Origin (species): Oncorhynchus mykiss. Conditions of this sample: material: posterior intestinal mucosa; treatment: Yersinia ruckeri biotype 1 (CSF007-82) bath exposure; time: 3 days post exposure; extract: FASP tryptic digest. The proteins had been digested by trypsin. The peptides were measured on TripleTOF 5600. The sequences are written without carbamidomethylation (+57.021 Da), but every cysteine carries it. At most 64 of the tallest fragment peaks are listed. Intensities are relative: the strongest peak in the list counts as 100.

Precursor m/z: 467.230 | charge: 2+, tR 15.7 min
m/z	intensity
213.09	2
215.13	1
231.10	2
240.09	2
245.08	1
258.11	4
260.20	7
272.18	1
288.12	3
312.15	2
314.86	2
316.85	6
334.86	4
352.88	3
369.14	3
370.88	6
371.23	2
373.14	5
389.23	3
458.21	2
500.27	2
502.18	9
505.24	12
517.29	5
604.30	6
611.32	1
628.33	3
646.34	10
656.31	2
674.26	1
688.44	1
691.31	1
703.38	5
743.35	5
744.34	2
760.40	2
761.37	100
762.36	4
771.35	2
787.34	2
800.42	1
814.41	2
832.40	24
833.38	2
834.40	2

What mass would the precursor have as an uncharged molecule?
932.445 Da, from (m/z − 1.00728) × 2.

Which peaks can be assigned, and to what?
260.20 = y2, 389.23 = y3, 517.29 = y4, 646.34 = y5, 761.37 = y6, 832.40 = y7, 288.12 = b3, 674.26 = b6, 787.34 = b7, 371.23 = y3-H2O, 500.27 = y4-NH3, 628.33 = y5-H2O, 743.35 = y6-H2O, 744.34 = y6-NH3, 814.41 = y7-H2O, 258.11 = EQ internal, 373.14 = DEQ internal, 502.18 = DEQE internal

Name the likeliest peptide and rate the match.
TADEQELK
Estimated probability: 99%
Not ruled out: -

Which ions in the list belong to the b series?
b3, b6 and b7.